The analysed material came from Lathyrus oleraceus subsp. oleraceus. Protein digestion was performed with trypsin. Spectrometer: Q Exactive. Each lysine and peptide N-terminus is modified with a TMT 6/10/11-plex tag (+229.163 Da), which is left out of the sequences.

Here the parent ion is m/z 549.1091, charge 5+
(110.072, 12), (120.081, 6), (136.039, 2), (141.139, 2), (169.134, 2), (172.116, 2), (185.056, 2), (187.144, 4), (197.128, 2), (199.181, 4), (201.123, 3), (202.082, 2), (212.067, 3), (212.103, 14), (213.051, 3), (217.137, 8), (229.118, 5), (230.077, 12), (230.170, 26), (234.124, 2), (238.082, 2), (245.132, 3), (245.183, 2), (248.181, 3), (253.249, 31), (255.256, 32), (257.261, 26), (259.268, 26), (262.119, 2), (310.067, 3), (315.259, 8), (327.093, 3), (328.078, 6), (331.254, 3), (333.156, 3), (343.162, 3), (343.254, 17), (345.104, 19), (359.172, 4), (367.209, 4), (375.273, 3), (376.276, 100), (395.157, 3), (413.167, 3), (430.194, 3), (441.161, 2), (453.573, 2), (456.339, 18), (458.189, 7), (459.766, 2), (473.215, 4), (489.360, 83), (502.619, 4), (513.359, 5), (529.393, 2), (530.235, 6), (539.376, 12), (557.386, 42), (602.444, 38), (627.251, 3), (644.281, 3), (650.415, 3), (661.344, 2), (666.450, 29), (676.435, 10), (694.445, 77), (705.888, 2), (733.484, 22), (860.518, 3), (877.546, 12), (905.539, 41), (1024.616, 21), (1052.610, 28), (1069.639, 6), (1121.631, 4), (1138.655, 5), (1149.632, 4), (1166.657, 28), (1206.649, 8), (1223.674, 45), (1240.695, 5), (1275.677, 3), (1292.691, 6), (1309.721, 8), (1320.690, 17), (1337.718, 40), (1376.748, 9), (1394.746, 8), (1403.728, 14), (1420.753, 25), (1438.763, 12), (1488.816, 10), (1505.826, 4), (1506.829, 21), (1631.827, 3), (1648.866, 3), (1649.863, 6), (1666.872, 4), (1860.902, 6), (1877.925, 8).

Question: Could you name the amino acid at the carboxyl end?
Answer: Lysine [K].

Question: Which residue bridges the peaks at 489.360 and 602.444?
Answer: A residue mass of 113.084, that of leucine or isoleucine (L/I), matches the observed gap of 113.084.

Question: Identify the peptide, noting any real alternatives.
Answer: IITHPNFNGNTLDNDIMLIK
Match probability: 99%

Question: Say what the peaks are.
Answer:
mz,ion
376.276,y1
489.360,y2
694.445,b4
1223.674,b9
557.386,b3
905.539,b6
1337.718,b10
602.444,y3
666.450,a4
1166.657,b8
1052.610,b7
230.170,whole tag
1420.753,b11-H2O
733.484,y4
1024.616,a7
345.104,DND internal
456.339,b2
1320.690,b10-NH3
343.254,b1
212.103,PN internal
1438.763,b11
877.546,a6
539.376,b3-H2O
110.072,imm(H)
230.077,DN internal
676.435,b4-H2O
315.259,a1
217.137,IM-CO internal
1206.649,b9-NH3
1877.925,b15-H2O
1309.721,a10
458.189,LDND internal
530.235,PNFNG internal
120.081,imm(F)
1649.863,b13-NH3
229.118,LD internal
1138.655,a8
359.172,PNF internal
473.215,PNFN internal
1666.872,b13
1149.632,b8-NH3
644.281,PNFNGN internal
1648.866,b13-H2O
245.132,IM internal
343.162,LDN internal
201.123,LD-CO internal
529.393,a3
234.124,NF-CO internal
262.119,NF internal
202.082,DN-CO internal
245.183,y2 2+

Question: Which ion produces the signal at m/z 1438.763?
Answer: m/z 1438.763 is b11: the first 11 residues (IITHPNFNGNT), charge 1+.

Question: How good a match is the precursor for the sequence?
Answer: By calculation the m/z is 549.1070, which means an error of +3.8 ppm.

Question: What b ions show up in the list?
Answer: b1, b2, b3, b4, b6, b7, b8, b9, b10, b11 and b13.